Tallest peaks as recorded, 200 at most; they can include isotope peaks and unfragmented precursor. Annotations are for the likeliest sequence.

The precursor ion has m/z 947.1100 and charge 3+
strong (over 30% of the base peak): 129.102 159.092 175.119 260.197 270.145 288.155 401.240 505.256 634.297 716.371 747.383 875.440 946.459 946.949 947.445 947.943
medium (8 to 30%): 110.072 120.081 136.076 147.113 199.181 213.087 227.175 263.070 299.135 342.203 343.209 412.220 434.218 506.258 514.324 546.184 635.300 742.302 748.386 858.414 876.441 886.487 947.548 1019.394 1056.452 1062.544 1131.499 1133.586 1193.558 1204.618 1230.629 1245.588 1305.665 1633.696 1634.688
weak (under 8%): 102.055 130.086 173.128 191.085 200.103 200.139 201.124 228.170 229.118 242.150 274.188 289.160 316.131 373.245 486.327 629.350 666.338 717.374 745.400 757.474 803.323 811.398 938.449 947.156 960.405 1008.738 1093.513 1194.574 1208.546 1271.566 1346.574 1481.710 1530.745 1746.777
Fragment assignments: [(175.119, "y1+"), (274.188, "y2+"), (434.218, "y3+"), (505.256, "y4+"), (634.297, "y5+"), (747.383, "y6+"), (875.440, "y7+"), (1093.513, "y9+"), (1208.546, "y10+"), (1056.452, "y17++"), (288.155, "b3+"), (401.240, "b4+"), (514.324, "b5+"), (629.350, "b6+"), (1530.745, "b13+"), (858.414, "y7-NH3+"), (1245.588, "y11-CH4SO+"), (270.145, "b3-H2O+"), (373.245, "a4+"), (486.327, "a5+"), (173.128, "int SI-CO"), (199.181, "int IL-CO"), (200.103, "int AQ"), (201.124, "int SI"), (227.175, "int IL"), (228.170, "int VK"), (229.118, "int LD"), (242.150, "int QL"), (263.070, "int DM(ox)"), (316.131, "int PW(diox)"), (342.203, "int LLD"), (546.184, "int PW(diox)DD"), (102.055, "immonium E"), (159.092, "immonium W"), (289.160, "b3+ M+1"), (506.258, "y4+ M+1"), (635.300, "y5+ M+1"), (748.386, "y6+ M+1"), (876.441, "y7+ M+1")]
Candidates: {"SSILLDVKPW(diox)DDETDM(ox)AQLEAC(cam)VR": "moderate, 80%"}
Measured neutral mass: 2838.308 Da

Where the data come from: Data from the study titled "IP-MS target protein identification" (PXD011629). Conditions of this sample: material: SDS-PAGE gel band of immunoprecipitate; treatment: immunoprecipitation with monoclonal antibody; extract: antibody pull-down, in-gel digest. Enzymatic digestion was performed using trypsin. The data were collected using HCD fragmentation.